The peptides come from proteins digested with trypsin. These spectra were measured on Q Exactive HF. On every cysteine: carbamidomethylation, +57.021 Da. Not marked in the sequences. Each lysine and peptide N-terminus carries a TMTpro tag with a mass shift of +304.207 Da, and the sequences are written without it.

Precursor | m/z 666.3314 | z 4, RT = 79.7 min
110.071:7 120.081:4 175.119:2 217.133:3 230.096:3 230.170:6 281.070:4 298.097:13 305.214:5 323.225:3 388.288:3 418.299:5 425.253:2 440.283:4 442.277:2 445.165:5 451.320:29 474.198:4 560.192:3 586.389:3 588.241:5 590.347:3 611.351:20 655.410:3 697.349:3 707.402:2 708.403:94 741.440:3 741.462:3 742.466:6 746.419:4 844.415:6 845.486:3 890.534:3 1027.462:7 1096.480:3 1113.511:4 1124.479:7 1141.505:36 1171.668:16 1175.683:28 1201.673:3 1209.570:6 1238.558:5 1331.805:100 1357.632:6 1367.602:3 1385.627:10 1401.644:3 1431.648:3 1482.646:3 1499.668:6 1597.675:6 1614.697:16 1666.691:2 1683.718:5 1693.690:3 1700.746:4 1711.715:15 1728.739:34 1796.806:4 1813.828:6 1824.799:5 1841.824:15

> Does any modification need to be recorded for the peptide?
No, none.

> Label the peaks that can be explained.
* 451.320 = y(1)
* 611.351 = y(2)
* 708.403 = y(3)
* 1027.462 = b(5)
* 1141.505 = b(6)
* 1238.558 = b(7)
* 1385.627 = b(8)
* 1499.668 = b(9)
* 1614.697 = b(10)
* 1728.739 = b(11)
* 1841.824 = b(12)
* 1124.479 = b(6)-NH3
* 1482.646 = b(9)-NH3
* 1597.675 = b(10)-NH3
* 1711.715 = b(11)-NH3
* 1824.799 = b(12)-NH3
* 1113.511 = a(6)
* 1357.632 = a(8)
* 1700.746 = a(11)
* 1813.828 = a(12)
* 474.198 = internal-PFND
* 588.241 = internal-PFNDN
* 110.071 = H immonium
* 120.081 = F immonium
* 305.214 = cleaved tag

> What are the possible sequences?
CHFDYNPFNDNLIPCK (99%)

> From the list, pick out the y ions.
y1, y2 and y3.

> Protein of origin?
Protein associated with LIN7 2, MAGUK p55 family member (Pals2, B5DFE0), residues 248 to 263.

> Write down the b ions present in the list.
b5, b6, b7, b8, b9, b10, b11 and b12.

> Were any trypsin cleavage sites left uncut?
Zero missed sites.